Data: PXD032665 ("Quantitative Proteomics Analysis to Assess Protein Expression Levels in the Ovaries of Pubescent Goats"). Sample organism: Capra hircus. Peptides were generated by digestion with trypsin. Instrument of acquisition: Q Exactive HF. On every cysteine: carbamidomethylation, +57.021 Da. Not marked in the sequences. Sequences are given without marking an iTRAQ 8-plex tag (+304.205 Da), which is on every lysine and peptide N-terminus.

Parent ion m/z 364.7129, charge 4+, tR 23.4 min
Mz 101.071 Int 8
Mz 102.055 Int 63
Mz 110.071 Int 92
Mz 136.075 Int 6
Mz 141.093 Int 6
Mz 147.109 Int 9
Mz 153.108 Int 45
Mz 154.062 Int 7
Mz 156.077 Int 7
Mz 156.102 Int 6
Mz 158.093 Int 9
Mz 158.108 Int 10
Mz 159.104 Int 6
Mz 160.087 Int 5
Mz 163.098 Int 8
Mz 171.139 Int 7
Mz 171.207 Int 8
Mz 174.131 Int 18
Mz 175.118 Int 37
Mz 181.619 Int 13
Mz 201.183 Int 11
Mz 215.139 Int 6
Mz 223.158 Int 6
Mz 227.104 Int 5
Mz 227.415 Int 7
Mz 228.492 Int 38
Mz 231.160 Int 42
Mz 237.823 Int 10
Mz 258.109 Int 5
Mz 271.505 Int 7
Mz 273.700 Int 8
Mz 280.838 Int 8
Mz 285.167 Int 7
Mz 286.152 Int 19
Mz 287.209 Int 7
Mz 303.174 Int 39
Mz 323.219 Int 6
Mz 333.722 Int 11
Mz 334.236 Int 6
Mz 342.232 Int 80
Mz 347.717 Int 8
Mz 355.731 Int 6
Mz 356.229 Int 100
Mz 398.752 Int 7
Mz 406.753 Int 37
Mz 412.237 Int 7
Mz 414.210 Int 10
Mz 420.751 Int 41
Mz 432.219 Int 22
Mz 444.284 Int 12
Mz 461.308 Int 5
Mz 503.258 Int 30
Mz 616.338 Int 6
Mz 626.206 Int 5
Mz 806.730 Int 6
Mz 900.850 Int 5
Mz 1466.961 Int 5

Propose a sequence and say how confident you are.
RLHELAEQR - 99%

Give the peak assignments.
[(101.071, "Q immonium"), (102.055, "E immonium"), (110.071, "H immonium"), (158.093, "y1-NH3+"), (175.118, "y1+"), (231.160, "b1++"), (237.823, "b3+++"), (258.109, "internal EQ"), (280.838, "b4+++"), (285.167, "y2-H2O+"), (286.152, "y2-NH3+"), (303.174, "y2+"), (347.717, "b3-NH3++"), (356.229, "b3++"), (412.237, "b4-NH3++"), (414.210, "y3-H2O+"), (420.751, "b4++"), (432.219, "y3+"), (461.308, "b1+"), (503.258, "y4+"), (616.338, "y5+")]

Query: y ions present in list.
y1, y2, y3, y4 and y5.

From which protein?
G-patch domain-containing protein (A0A8C2SD04), residues 326 to 334; number of other genes with the same peptide: 5.